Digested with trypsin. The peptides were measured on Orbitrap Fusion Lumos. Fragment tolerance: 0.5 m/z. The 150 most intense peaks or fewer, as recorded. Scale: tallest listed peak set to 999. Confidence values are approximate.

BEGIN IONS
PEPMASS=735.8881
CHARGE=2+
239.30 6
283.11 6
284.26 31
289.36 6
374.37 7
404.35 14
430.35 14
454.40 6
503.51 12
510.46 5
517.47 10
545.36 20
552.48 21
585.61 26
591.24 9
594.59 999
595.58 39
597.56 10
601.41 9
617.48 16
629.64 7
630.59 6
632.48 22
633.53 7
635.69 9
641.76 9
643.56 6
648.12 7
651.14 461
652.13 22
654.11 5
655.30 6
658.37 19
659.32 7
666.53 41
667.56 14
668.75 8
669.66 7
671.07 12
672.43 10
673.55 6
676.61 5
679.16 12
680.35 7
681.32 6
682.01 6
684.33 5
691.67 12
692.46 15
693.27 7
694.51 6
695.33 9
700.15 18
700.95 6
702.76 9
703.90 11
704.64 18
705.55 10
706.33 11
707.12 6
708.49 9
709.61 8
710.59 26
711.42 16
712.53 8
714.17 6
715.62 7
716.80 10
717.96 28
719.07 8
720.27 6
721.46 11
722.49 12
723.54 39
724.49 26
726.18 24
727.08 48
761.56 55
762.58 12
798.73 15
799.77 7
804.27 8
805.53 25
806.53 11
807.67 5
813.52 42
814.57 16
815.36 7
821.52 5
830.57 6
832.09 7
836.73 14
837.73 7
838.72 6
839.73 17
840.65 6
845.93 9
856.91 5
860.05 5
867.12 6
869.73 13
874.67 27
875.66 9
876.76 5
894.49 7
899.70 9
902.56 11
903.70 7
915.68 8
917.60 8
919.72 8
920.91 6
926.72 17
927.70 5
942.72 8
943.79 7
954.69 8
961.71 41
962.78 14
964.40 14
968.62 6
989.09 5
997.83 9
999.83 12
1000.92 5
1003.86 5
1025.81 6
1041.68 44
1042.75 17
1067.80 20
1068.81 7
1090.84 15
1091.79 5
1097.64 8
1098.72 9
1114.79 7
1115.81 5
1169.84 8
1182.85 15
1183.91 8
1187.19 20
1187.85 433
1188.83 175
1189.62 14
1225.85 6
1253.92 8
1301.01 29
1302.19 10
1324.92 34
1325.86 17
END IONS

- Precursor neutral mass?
  1469.762 Da; that is (m/z − 1.00728) times 2.

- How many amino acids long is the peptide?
  Residue count: 14.

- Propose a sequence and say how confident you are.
  AVLPESLEDLDAAK
Confidence in the match: 99%

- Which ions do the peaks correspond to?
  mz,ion
632.48,y6
761.56,y7
874.67,y8
961.71,y9
1187.85,y11
594.59,y11++
1301.01,y12
651.14,y12++
284.26,b3
710.59,b7
1324.92,b13
585.61,y11-H2O++
727.08,precursor-H2O++
633.53,y6 isotope
762.58,y7 isotope
875.66,y8 isotope
962.78,y9 isotope
1188.83,y11 isotope
1302.19,y12 isotope
1325.86,b13 isotope

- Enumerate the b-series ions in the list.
  b3, b7 and b13.

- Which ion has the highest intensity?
  Identity of m/z 594.59: y11++ - the last 11 residues (PESLEDLDAAK), charge 2+.